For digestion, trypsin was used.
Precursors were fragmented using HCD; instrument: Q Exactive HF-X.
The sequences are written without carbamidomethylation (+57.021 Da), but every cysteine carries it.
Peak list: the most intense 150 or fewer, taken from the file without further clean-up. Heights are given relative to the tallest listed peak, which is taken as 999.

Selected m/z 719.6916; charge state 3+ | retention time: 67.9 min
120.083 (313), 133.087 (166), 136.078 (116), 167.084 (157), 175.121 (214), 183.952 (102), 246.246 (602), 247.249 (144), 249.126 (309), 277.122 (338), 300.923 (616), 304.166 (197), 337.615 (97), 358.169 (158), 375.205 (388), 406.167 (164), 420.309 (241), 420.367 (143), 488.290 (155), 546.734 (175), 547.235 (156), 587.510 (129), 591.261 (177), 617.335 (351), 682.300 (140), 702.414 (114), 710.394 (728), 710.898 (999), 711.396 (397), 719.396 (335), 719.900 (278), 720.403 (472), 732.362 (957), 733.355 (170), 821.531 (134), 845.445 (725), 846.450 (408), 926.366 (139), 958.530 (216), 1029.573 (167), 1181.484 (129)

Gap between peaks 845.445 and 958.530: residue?
The spacing comes out at 113.085. That corresponds to leucine or isoleucine (L/I), residue mass 113.084.

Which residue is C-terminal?
Arginine [R].

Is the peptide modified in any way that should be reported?
Modifications to report: none.

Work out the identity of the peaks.
175.121 (y1) | 304.166 (y2) | 375.205 (y3) | 488.290 (y4) | 617.335 (y5) | 732.362 (y6) | 845.445 (y7) | 958.530 (y8) | 1029.573 (y9) | 277.122 (b2) | 406.167 (b3) | 358.169 (y6-NH3++) | 249.126 (a2) | 120.083 (Imm-F) | 136.078 (Imm-Y) | 846.450 (y7 iso1)

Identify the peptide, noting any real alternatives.
FEELYDETTAILDEIAER
Assignment confidence: 99%

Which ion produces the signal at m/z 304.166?
The ion at m/z 304.166 is y2, corresponding to the last 2 residues (ER), charge 1+.

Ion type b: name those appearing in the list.
b2 and b3.

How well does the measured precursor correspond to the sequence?
The expected m/z is 719.6793, making the error +17.1 ppm.

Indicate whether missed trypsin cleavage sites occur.
None present.